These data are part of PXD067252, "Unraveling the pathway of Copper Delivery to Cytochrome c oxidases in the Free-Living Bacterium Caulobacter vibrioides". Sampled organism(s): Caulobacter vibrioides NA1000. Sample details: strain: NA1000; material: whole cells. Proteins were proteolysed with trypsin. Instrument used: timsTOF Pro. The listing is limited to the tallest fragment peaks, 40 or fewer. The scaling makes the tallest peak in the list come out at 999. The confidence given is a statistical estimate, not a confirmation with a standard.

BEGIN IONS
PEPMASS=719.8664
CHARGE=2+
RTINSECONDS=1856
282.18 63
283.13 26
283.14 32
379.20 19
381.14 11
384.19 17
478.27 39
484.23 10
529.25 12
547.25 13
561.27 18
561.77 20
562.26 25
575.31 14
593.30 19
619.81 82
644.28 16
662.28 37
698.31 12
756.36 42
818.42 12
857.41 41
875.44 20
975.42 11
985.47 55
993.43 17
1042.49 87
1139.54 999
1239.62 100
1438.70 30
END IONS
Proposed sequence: VTVPGQTYDVTMK (firm)
Modified residues: none; Molecular formula: C63H103N15O21S; Matched intensity: 83%; Bond coverage: 9 of 12; Protein match: TonB-dependent receptor (CCNA_01021, A0A0H3C6A4); Organism: Caulobacter vibrioides; Neutral mass: 1437.718 Da; Order not shown by the fragments: V1-T2, T11-K13
Fragment annotation: 282.18 b3-H2O; 283.14 PGQ internal; 379.20 y3; 478.27 y4; 484.23 y8-H2O 2+; 547.25 PGQTY internal; 561.27 y10-H2O 2+; 561.77 y10-H2O 2+ M+1; 593.30 y5; 619.81 y11 2+; 662.28 PGQTYD internal; 756.36 y6; 857.41 y7; 985.47 y8; 1042.49 y9; 1139.54 y10